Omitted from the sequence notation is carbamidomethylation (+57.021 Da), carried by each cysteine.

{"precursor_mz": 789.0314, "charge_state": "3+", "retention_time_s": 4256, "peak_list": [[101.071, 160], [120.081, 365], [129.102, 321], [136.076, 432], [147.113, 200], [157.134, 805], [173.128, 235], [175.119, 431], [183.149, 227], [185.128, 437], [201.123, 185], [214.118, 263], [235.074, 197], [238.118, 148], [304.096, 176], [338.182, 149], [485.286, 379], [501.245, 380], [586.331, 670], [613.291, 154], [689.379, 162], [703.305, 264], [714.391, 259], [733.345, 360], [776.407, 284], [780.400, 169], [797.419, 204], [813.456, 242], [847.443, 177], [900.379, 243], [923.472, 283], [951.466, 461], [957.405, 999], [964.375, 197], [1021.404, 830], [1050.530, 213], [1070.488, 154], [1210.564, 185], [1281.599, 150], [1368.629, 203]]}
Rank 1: AIADNVNVLSM(ox)SLGGGM(ox)SDYYR
Posterior probability: 90%
Chemical formula: C99H157N27O36S2
Calculated monoisotopic mass: 2364.0726 Da
Bonds covered: 8 of 21
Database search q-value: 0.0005
Observed mass: 2364.072 Da
Annotated peaks: 136.076 imm. Y | 157.134 a2+ | 175.119 y1+ | 185.128 b2+ | 338.182 y2+ | 501.245 y3+ | 703.305 y5+ | 797.419 b8+ | 900.379 y8-CH4SO+ | 957.405 y9-CH4SO+ | 964.375 y8+ | 1021.404 y9+ | 1070.488 y10-CH4SO+
Apparently also in the isolation window: LPSACVGDMVMATVK [z=2] - 147.113 y1+ | 951.466 y9+ | 1050.530 y10+ | 1210.564 y11+ | 1281.599 y12+ | 1368.629 y13+

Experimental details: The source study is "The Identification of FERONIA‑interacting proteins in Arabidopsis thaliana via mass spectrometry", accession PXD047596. Source species: Arabidopsis thaliana. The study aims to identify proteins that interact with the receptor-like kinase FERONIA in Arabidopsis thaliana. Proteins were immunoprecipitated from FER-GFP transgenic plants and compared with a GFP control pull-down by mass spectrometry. Protease used: trypsin. Fragmentation was carried out by HCD, with Q Exactive HF-X as the instrument.